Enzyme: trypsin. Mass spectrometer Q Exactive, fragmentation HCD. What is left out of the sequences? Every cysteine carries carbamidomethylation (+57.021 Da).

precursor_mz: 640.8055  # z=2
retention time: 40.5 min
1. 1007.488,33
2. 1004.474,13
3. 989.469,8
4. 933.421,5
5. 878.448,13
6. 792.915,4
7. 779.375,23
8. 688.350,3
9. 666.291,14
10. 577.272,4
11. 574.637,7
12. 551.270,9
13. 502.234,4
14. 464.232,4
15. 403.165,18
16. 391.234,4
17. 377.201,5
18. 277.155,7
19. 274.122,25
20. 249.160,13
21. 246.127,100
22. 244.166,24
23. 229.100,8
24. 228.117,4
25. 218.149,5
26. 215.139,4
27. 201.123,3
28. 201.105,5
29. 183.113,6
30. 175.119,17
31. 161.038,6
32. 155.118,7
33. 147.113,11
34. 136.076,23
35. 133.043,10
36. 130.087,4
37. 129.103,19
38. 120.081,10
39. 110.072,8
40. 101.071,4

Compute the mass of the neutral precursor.
Mass (neutral) 1279.596 Da, computed as (m/z − 1.00728) × 2.

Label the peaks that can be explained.
y1 +K 147.113 | y3 +TE 377.201 | y4 +S 464.232 | y5 +S 551.270 | y6 +D 666.291 | y7 +L 779.375 | y8 +V 878.448 | y9 +E 1007.488 | b2 +CI 274.122 | b3 +E 403.165 | b4 +V 502.234 | y1-H2O 129.103 | y1-NH3 130.087 | y9-H2O 989.469 | a1 133.043 | a2 246.127

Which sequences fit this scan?
#1 CIEVLDSSTEK (firm)